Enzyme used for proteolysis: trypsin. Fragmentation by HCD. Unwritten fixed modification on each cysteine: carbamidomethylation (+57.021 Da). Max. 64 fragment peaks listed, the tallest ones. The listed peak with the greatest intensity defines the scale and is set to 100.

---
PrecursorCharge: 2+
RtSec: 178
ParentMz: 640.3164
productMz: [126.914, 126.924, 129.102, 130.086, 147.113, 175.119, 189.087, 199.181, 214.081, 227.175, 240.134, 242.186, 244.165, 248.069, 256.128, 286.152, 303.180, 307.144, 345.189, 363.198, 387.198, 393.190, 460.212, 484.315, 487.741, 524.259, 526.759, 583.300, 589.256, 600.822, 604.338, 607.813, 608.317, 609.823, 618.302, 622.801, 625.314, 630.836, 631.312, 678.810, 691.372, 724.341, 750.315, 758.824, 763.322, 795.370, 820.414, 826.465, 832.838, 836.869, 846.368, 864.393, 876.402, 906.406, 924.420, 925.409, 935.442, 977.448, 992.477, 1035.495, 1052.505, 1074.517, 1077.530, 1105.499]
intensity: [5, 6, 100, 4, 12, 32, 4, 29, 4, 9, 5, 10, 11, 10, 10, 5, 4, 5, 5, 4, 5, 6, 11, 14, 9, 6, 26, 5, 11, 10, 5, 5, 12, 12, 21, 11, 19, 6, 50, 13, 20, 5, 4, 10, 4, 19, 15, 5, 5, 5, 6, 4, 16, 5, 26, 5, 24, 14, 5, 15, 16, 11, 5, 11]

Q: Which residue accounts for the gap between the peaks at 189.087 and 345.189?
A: The distance between the peaks is 156.102, which fits the residue mass of arginine (R), 156.101.

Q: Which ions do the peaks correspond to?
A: y1 +R 175.119, y2 +Q 303.180, y5 +SLT 604.338, y6 +S 691.372, y7 +E 820.414, y8 +D 935.442, b2 +ST 189.087, b3 +R 345.189, b4 +D 460.212, b5 +E 589.256, b7 +SS 763.322, b8 +L 876.402, b9 +T 977.448, b10 +Q 1105.499, y2-NH3 286.152, y3-NH3 387.198, y9-NH3 1074.517, prec-H2O²⁺ 631.312

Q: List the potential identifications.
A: STRDESSLTQR - firm, 99%

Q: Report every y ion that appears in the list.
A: y1, y2, y5, y6, y7 and y8.

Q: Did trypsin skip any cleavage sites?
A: The count is 1, after R3.

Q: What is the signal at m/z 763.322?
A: The peak at m/z 763.322 comes from b7, that is, the first 7 residues (STRDESS), charge 1+.